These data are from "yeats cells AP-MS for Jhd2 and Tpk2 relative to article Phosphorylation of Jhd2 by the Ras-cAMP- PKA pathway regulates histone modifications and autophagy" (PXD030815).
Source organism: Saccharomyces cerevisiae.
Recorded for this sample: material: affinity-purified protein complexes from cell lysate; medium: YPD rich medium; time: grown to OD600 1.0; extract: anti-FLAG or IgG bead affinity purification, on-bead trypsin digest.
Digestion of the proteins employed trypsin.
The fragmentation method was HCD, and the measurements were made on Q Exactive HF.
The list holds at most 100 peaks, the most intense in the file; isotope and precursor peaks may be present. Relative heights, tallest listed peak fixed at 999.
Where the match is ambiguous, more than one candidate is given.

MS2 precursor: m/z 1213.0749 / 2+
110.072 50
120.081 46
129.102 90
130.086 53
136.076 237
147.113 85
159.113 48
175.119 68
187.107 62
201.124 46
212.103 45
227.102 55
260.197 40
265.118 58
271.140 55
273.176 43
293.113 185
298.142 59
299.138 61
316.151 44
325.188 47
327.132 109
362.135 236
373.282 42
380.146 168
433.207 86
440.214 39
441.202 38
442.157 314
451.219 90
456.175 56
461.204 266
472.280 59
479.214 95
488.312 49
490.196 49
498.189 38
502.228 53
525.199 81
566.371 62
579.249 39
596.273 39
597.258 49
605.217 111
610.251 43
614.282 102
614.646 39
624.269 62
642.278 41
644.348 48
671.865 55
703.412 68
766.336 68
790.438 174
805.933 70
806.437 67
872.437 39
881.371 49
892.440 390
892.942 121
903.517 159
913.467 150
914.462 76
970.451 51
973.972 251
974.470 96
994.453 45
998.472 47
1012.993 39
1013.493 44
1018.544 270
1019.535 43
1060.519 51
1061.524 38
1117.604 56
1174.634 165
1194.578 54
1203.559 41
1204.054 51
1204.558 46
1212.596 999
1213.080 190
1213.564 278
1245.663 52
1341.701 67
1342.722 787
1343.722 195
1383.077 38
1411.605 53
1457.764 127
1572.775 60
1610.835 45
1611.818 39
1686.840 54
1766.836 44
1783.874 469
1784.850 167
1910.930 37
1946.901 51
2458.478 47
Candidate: YESVYPNDDPAGVDISSQDLLK (near certain)
Monoisotopic mass: 2424.1333 Da
Source protein: NAD-specific glutamate dehydrogenase (GDH2, P33327)
Location: 216-237
Taxon: Saccharomyces cerevisiae
Precursor neutral mass: 2424.135 Da
Specificity: one end was not made by the enzyme
Assigned peaks:
1342.72 y13
1783.87 y17
892.44 y17^2+
442.16 int PNDD
1018.54 y9
461.20 b4-H2O
973.97 y18^2+
136.08 Imm-Y
362.14 b3-H2O
1343.72 y13 13C
1213.08 prec^2+
293.11 b2
790.44 y7
380.15 b3
1174.63 y11
903.52 y8
892.94 y17^2+ 13C
327.13 int PND
614.28 a5
974.47 y18^2+ 13C
479.21 b4
451.22 a4
129.10 y1-H2O
147.11 y1
624.27 b5-H2O
187.11 int SV
1572.78 y15
298.14 int ESV-H2O
265.12 a2
1117.60 y10
671.87 y13^2+
130.09 y1-NH3
1245.66 y12
488.31 y4
490.20 int YPND
159.11 int SV-CO
325.19 int PAGV
201.12 int IS
212.10 int PN
1766.84 y17-NH3
316.15 int ESV
610.25 int PNDDPA
373.28 y3
642.28 b5
260.20 y2
440.21 int PAGVD